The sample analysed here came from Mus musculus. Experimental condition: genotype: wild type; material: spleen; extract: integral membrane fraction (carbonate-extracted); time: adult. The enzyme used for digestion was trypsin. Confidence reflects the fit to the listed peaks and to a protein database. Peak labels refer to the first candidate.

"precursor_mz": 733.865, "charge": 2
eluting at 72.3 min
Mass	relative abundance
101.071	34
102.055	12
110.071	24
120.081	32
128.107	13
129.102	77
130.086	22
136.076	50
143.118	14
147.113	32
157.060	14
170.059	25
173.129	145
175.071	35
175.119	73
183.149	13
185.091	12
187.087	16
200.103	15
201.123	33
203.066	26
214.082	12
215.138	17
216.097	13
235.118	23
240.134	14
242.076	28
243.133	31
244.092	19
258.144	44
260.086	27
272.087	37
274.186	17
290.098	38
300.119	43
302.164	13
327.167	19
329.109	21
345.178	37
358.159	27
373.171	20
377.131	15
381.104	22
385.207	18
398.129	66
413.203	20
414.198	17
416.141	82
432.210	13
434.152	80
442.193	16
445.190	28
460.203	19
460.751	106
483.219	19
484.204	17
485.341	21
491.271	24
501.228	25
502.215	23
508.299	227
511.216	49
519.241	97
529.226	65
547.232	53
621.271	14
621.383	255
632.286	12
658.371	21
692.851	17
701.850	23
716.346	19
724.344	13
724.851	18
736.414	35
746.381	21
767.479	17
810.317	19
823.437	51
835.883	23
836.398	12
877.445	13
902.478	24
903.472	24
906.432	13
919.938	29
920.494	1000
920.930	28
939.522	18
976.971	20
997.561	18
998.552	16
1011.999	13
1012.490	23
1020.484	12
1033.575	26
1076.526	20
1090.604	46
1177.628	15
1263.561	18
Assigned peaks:
mz,ion
175.119,y1
274.186,y2
508.299,y4
621.383,y5
736.414,y6
823.437,y7
920.494,y8
460.751,y8++
1033.575,y9
1090.604,y10
1177.628,y11
175.071,b2
290.098,b3
377.131,b4
434.152,b5
547.232,b6
491.271,y4-NH3
902.478,y8-H2O
903.472,y8-NH3
157.060,b2-H2O
272.087,b3-H2O
416.141,b5-H2O
529.226,b6-H2O
519.241,a6
724.851,precursor-H2O++
185.091,int. PS
203.066,int. SD
235.118,int. PH
240.134,int. SGL-H2O
242.076,int. DSG-H2O
258.144,int. SGL
260.086,int. DSG
300.119,int. PSD
373.171,int. DSGL
413.203,int. LPSD
110.071,immonium H
What it could be:
1. SSDSGLPSDIPHVR (0.99)
Molecular formula: C61H99N19O23 | Calculated mass: 1465.7161 Da | Intensity explained: 64% | Backbone bonds with an ion: 11 of 13 | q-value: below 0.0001 | Protein's organism: Mus musculus | Order taken from the database: P11-H12